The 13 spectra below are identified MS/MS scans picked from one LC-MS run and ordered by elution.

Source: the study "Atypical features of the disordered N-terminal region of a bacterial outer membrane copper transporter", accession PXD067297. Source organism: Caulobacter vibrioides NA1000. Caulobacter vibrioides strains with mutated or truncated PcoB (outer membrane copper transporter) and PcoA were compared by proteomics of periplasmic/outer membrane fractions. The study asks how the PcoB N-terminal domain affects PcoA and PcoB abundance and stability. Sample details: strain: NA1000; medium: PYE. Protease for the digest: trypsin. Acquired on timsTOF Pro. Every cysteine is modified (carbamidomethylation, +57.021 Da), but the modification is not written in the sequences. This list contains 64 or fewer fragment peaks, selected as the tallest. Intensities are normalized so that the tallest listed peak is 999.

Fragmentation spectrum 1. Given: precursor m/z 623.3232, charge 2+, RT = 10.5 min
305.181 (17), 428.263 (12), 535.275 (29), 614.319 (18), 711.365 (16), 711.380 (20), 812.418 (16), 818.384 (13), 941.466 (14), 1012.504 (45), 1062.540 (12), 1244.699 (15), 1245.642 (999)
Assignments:
y3 305.181
b4 428.263
y5 535.275
precursor-H2O++ 614.319
b7 711.380
b8 812.418
y8 818.384
b9 941.466
b10 1012.504
precursor 1245.642
Ranking:
1) ALSRPADTEASK: very likely
Modifications: none
Precursor error: -3.4 ppm
Taxon: Caulobacter vibrioides
Precursor neutral mass: 1244.632 Da

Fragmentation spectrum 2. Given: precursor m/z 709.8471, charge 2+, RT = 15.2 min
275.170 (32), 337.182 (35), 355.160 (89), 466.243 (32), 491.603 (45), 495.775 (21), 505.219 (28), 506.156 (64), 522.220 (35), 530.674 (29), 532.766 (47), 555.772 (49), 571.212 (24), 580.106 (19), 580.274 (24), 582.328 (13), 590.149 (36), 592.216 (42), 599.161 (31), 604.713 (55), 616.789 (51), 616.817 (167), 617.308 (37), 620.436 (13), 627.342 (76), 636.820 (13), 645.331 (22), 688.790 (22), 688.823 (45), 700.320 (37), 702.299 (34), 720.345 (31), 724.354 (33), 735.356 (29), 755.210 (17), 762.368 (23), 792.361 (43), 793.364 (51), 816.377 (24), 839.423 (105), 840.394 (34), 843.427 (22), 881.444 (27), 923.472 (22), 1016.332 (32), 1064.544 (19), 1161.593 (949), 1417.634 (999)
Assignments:
y2 275.170
b4 355.160
y10++ 532.766
b6 580.274
y12++ 616.817
y6 627.342
y7-H2O 724.354
b8 792.361
y8 839.423
y10 1064.544
y11 1161.593
Ranking:
1) GEAPPQPDPSAPQK: very likely
Modifications: none
Precursor error: -2.9 ppm
Taxon: Caulobacter vibrioides
Precursor neutral mass: 1417.680 Da

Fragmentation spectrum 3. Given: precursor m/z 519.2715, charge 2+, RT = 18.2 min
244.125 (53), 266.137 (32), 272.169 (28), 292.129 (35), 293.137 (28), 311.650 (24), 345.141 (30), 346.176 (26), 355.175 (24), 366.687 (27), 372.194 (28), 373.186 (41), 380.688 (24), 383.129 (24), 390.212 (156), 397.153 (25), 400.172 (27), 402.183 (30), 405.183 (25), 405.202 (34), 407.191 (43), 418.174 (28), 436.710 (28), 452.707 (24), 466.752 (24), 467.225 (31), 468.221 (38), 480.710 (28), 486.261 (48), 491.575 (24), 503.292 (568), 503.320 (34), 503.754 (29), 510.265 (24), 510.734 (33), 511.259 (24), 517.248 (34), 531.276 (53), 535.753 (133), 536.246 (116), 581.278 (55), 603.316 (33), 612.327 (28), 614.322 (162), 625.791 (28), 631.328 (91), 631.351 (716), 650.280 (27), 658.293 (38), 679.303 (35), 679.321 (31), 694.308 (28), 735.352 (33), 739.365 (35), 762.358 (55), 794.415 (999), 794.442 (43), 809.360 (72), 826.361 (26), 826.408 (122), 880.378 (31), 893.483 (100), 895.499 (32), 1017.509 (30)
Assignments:
internal YQ 292.129
y3-H2O 372.194
y3-NH3 373.186
y3 390.212
b4 407.191
y8-H2O++ 466.752
y4-NH3 486.261
y4 503.292
precursor-H2O++ 510.265
y5-NH3 614.322
y5 631.351
y6 794.415
y7 893.483
Ranking:
1) SGVYQIQSR: near certain
Modifications: none
Precursor error: -1.6 ppm
Taxon: Caulobacter vibrioides
Precursor neutral mass: 1036.528 Da

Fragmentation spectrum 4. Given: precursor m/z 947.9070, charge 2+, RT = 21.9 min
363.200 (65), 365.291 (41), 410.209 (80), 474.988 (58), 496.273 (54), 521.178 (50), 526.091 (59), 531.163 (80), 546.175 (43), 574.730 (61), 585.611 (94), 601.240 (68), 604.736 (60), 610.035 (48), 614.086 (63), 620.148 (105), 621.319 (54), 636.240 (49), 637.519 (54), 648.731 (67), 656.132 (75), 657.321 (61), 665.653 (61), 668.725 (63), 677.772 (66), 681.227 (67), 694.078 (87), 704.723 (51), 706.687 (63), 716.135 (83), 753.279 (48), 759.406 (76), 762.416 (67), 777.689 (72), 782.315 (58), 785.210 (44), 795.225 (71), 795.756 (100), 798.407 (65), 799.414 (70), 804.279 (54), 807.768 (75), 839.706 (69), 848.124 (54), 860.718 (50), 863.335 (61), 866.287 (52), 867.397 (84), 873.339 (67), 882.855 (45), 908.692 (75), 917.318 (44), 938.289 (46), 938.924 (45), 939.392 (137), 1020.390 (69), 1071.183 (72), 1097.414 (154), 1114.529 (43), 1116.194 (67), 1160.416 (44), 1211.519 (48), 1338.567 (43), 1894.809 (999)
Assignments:
y3 363.200
b4-H2O 410.209
y7 782.315
b7 798.407
precursor-H2O++ 938.924
precursor-NH3++ 939.392
y10 1097.414
y12 1338.567
precursor 1894.809
Ranking:
1) GLEQEQLDEACGDSSTR: very likely
Modifications: only the fixed ones
Precursor error: -0.8 ppm
Taxon: Caulobacter vibrioides
Precursor neutral mass: 1893.799 Da

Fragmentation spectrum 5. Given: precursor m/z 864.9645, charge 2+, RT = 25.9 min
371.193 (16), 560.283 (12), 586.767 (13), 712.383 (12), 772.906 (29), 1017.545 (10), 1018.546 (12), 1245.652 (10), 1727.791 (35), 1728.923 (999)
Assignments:
b4 371.193
b7 712.383
y15++ 772.906
y10 1017.545
y10 13C 1018.546
y12 1245.652
precursor 1728.923
Ranking:
1) LAGELLDASNNRGTAVK: very likely
Modifications: none
Precursor error: -1.3 ppm
Taxon: Caulobacter vibrioides
Precursor neutral mass: 1727.914 Da

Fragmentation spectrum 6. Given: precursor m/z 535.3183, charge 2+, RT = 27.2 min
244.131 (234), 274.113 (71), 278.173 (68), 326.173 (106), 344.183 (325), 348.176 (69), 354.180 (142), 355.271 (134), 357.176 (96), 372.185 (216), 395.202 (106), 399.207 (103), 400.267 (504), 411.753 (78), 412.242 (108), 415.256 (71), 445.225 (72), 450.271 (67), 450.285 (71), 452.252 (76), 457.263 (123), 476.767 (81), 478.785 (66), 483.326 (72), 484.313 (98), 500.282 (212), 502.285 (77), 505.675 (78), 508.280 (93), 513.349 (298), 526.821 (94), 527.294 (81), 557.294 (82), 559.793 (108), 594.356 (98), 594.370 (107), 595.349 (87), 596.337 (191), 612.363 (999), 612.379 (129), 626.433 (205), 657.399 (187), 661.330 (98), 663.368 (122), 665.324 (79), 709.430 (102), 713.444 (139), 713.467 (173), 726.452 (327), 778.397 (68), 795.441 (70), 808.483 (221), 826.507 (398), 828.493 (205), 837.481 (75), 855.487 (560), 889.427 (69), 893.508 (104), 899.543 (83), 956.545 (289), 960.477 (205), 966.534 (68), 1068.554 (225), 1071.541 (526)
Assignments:
b4 357.176
y3 400.267
y8++ 450.271
y9++ 478.785
y4 513.349
b6 557.294
y5 626.433
y6 713.467
y7 828.493
y8 899.543
y9 956.545
Ranking:
1) LGADSLIPKR: near certain
Modifications: none
Precursor error: -6.6 ppm
Taxon: Caulobacter vibrioides
Precursor neutral mass: 1068.622 Da

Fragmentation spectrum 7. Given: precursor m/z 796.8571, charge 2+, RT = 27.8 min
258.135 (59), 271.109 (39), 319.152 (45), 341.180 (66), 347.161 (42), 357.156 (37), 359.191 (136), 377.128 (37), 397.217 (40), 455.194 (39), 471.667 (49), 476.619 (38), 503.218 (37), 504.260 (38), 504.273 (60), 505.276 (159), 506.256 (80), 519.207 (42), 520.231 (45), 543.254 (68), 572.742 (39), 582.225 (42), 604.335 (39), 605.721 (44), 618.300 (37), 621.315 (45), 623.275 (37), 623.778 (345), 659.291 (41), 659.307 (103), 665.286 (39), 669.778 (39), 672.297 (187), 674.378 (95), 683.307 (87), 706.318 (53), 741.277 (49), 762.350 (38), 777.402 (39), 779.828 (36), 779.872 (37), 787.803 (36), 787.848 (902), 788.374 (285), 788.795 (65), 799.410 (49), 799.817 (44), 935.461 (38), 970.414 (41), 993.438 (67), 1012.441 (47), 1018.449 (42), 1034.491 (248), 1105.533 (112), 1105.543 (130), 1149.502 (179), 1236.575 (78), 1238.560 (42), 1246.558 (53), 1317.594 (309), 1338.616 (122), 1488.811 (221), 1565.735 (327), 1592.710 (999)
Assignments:
y10++ 623.778
y11++ 659.291
precursor-H2O++ 787.848
y8 1012.441
y9 1149.502
y10 1246.558
y11 1317.594
precursor 1592.710
Ranking:
1) QFAPHEDFDAYPR: very likely
Modifications: none
Precursor error: -3.7 ppm
Taxon: Caulobacter vibrioides
Precursor neutral mass: 1591.700 Da

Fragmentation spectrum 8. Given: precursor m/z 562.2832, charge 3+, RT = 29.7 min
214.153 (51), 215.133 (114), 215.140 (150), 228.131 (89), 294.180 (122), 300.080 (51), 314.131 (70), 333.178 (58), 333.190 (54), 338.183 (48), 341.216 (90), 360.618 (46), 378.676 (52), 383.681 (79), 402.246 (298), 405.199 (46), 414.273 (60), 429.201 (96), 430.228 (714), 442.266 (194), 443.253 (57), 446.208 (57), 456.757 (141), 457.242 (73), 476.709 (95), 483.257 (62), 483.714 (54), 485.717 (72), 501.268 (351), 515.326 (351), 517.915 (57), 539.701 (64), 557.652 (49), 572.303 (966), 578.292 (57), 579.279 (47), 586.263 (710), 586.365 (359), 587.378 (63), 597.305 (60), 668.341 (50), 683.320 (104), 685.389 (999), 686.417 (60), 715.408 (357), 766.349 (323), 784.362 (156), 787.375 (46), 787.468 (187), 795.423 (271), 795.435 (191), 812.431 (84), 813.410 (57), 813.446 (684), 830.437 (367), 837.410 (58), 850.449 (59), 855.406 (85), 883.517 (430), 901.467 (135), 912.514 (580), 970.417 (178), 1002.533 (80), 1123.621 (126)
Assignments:
internal LLN 341.216
b7-H2O++ 383.681
y3 402.246
internal DEAL 429.201
b9-H2O++ 476.709
b9++ 485.717
y4 515.326
b5 586.263
y5 586.365
b6 683.320
y6 715.408
b7-H2O 766.349
b7 784.362
y7-H2O 812.431
y7-NH3 813.410
y7 830.437
b8 855.406
y8 901.467
b9 970.417
y9 1002.533
Ranking:
1) VHAYDPTADEALLNR: near certain
Modifications: none
Precursor error: +3.6 ppm
Taxon: Caulobacter vibrioides
Precursor neutral mass: 1683.828 Da

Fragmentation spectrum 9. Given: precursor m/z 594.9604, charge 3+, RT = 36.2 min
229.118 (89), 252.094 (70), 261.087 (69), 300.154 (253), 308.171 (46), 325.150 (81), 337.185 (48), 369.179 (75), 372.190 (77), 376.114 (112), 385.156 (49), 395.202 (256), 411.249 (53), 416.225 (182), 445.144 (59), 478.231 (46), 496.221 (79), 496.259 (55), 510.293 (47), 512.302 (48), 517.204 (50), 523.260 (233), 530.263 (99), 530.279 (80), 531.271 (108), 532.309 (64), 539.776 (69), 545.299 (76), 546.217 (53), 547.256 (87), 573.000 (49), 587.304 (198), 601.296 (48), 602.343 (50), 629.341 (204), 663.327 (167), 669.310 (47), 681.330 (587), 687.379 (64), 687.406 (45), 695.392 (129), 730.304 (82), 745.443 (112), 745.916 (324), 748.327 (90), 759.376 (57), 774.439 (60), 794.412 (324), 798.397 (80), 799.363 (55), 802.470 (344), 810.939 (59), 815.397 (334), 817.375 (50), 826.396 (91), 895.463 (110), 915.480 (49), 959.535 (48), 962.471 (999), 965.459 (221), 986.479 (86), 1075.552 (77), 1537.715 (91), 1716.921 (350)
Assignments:
internal AID 300.154
internal DME 376.114
y3 395.202
y4 523.260
b6 601.296
y6-H2O 663.327
y6 681.330
y7 794.412
b8-H2O 799.363
b8 817.375
y8 895.463
Ranking:
1) AVAIDMESATISAQGYR: very likely
Modifications: none
Precursor error: -1.4 ppm
Taxon: Caulobacter vibrioides
Precursor neutral mass: 1781.859 Da
Likely co-fragmented peptide: LLFGEVNPSGR (2+), giving y4 416.225, y5 530.263, y8 815.397, y9 962.471, y10 1075.552

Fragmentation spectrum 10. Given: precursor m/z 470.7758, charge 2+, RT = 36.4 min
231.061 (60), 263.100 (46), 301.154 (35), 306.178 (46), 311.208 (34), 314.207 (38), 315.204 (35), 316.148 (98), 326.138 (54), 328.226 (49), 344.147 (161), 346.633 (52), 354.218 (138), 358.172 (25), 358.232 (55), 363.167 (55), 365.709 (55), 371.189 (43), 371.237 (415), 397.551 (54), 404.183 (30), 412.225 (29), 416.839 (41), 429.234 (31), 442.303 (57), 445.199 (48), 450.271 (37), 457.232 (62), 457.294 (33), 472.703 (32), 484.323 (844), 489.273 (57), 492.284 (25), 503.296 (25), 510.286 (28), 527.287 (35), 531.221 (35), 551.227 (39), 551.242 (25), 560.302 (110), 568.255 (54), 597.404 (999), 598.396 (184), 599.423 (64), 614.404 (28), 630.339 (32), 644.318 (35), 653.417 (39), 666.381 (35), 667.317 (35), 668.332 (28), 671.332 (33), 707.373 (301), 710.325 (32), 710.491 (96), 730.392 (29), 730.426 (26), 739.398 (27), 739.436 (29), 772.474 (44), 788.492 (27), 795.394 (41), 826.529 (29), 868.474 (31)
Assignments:
b2 231.061
a3 316.148
b3-H2O 326.138
b3 344.147
y3-NH3 354.218
y3 371.237
a4 429.234
b4 457.232
y4 484.323
y5 597.404
y6 710.491
Ranking:
1) DDIIIPVR: near certain
Modifications: none
Precursor error: -2.0 ppm
Taxon: Caulobacter vibrioides
Precursor neutral mass: 939.537 Da

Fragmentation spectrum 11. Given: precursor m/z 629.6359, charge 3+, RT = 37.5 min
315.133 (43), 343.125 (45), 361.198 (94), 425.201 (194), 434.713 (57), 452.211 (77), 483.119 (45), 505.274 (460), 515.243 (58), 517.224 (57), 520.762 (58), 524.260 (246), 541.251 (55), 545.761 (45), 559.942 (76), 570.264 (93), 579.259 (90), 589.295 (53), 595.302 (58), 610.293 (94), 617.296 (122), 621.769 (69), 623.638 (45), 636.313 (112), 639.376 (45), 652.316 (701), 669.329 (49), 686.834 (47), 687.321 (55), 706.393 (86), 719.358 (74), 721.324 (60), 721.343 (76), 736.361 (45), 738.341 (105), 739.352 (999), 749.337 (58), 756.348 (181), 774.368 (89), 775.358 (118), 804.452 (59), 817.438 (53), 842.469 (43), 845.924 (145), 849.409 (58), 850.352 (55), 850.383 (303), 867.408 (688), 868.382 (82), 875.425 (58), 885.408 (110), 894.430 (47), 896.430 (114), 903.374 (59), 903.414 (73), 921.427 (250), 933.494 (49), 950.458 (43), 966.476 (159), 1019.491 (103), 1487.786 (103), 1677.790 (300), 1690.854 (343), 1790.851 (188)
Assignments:
y2 361.198
y7-H2O++ 425.201
b5 515.243
y3 524.260
y4 595.302
precursor-H2O+++ 623.638
y11++ 636.313
y5 652.316
b7-H2O 669.329
y12++ 686.834
b7 687.321
y6-H2O 721.343
y6 739.352
b8-H2O 756.348
b8 774.368
y7-H2O 849.409
y7-NH3 850.383
y7 867.408
y16-H2O++ 885.408
y16++ 894.430
b9-H2O 903.414
b9 921.427
y8 966.476
Ranking:
1) VGEQTTASFVQSGAYWR: near certain
Modifications: none
Precursor error: -5.3 ppm
Taxon: Caulobacter vibrioides
Precursor neutral mass: 1885.886 Da

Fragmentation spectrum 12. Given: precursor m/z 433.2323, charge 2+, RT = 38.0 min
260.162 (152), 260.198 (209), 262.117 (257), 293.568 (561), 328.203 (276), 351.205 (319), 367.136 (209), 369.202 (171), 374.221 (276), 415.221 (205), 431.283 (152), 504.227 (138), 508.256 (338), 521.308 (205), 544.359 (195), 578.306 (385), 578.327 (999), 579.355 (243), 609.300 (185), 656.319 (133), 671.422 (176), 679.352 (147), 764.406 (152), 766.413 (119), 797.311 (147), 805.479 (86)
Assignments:
y3 351.205
y5 521.308
y6 578.327
y7 764.406
Ranking:
1) TWGGLFGK: near certain
Modifications: none
Precursor error: +0.8 ppm
Taxon: Caulobacter vibrioides
Precursor neutral mass: 864.450 Da

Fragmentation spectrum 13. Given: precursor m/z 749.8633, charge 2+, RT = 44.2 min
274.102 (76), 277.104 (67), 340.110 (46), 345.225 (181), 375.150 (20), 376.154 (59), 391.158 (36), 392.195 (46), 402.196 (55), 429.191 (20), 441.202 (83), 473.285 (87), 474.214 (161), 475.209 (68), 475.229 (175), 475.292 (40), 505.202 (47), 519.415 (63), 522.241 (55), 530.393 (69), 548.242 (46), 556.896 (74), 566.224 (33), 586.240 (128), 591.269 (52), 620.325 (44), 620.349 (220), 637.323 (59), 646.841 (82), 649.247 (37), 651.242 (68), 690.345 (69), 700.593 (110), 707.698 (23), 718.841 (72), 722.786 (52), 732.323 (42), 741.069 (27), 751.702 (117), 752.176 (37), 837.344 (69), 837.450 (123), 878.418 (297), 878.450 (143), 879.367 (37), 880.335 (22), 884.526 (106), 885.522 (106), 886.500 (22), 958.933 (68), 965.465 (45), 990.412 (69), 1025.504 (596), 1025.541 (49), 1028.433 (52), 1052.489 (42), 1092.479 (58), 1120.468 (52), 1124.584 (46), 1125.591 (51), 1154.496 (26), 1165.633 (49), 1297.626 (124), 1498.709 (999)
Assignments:
internal TGD 274.102
y3 345.225
b4 375.150
y5 473.285
b5 474.214
y6 620.349
y13-H2O++ 690.345
b7-H2O 732.323
y8 878.450
b8 879.367
y9 1025.504
y10 1124.584
y10 13C 1125.591
b11 1154.496
precursor 1498.709
Ranking:
1) TTGDVFEEFGAAVR: very likely
Modifications: none
Precursor error: +1.4 ppm
Taxon: Caulobacter vibrioides
Precursor neutral mass: 1497.712 Da